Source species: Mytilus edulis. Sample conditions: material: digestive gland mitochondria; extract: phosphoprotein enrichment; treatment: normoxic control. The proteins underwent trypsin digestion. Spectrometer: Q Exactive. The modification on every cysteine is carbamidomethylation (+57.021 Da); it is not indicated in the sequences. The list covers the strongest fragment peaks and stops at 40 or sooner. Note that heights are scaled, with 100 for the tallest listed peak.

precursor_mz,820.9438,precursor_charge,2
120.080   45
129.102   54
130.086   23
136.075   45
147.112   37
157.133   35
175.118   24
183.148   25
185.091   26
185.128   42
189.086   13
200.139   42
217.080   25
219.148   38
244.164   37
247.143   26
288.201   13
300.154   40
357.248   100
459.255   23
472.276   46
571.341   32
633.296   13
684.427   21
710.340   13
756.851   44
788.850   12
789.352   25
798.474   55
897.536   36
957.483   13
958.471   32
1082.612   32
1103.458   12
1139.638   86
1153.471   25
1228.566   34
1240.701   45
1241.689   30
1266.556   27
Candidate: LADTTGGQVNIVDPLK
Match probability: 0.99
Not ruled out: none close
PTMs: none | Theoretical neutral mass: 1639.8781 Da | Explained intensity: 50% | Observed mass: 1639.873 Da
Annotation:
120.080   45 ?
129.102   54 y1-H2O
130.086   23 y1-NH3
136.075   45 ?
147.112   37 y1
157.133   35 a2
175.118   24 ?
183.148   25 ?
185.091   26 ?
185.128   42 b2
189.086   13 DT-CO internal
200.139   42 ?
217.080   25 DT internal
219.148   38 ?
244.164   37 ?
247.143   26 ?
288.201   13 ?
300.154   40 b3
357.248   100 y3
459.255   23 ?
472.276   46 y4
571.341   32 y5
633.296   13 ?
684.427   21 y6
710.340   13 ?
756.851   44 ?
788.850   12 ?
789.352   25 ?
798.474   55 y7
897.536   36 y8
957.483   13 ?
958.471   32 ?
1082.612   32 y10
1103.458   12 ?
1139.638   86 y11
1153.471   25 ?
1228.566   34 ?
1240.701   45 ?
1241.689   30 ?
1266.556   27 ?